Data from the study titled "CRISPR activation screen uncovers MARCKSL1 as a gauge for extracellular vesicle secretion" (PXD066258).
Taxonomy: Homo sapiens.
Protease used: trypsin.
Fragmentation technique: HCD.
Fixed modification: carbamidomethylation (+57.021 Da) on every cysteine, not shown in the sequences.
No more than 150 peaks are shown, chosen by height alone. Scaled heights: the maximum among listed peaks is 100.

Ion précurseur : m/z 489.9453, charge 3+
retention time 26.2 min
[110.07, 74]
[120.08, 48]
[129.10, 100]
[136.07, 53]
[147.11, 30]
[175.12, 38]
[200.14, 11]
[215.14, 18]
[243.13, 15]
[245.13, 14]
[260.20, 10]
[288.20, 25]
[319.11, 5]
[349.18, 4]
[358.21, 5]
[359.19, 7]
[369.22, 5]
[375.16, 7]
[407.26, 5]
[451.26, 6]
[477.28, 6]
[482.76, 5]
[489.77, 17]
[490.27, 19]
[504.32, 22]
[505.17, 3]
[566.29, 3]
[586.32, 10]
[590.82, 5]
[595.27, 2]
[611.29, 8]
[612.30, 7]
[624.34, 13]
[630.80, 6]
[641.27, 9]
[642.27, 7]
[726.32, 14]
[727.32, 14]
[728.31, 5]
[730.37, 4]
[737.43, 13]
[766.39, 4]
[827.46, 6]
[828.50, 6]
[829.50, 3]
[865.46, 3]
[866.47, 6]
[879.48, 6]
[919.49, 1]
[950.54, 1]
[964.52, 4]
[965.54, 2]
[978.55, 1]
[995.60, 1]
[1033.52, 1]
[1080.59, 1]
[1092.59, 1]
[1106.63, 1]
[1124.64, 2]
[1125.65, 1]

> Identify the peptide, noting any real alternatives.
- GSAKELLQHPFLK	99%

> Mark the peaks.
110.07 Imm-H; 120.08 Imm-F; 129.10 y1-H2O; 147.11 y1; 260.20 y2; 358.21 int(PFL); 407.26 y3; 482.76 b9++; 504.32 y4; 586.32 b6; 624.34 y5-NH3; 827.46 b8; 964.52 b9; 995.60 y8; 1106.63 y9-H2O; 1124.64 y9; 1125.65 y9 isotope